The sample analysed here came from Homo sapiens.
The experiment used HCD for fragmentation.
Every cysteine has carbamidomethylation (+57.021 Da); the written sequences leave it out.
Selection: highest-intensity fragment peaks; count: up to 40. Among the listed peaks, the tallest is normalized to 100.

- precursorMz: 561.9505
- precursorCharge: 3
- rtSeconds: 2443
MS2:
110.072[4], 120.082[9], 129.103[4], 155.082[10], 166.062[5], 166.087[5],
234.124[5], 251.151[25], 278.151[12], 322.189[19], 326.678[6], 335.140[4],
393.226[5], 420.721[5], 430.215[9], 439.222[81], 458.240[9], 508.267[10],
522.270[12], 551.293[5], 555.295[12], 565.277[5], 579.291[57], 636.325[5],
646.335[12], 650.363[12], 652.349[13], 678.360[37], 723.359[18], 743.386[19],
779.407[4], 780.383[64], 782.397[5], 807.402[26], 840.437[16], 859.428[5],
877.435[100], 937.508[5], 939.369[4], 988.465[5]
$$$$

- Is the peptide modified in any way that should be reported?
  Nope.

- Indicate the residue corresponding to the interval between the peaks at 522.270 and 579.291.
  Subtraction gives 57.021, which matches the residue mass of glycine (G) (57.021).

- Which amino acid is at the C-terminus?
  That is phenylalanine (F).

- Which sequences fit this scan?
  LHAAEGVEPGSQRWF
Assignment confidence: 99%

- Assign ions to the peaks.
  imm H 110.07
imm F 120.08
internal PG 155.08
y1 166.09
b2 251.15
b3 322.19
b4 393.23
y7-H2O^2+ 430.22
y7^2+ 439.22
y3 508.27
b5 522.27
a6 551.29
b6 579.29
y4 636.33
a7 650.36
b7 678.36
y5 723.36
a8 779.41
y6 780.38
b8 807.40
y7-H2O 859.43
y7 877.44
y8-H2O 988.47

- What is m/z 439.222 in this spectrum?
  Ion: y7^2+. m/z: 439.222. Corresponds to the last 7 residues (PGSQRWF), charge 2+.

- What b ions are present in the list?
  b2, b3, b4, b5, b6, b7 and b8.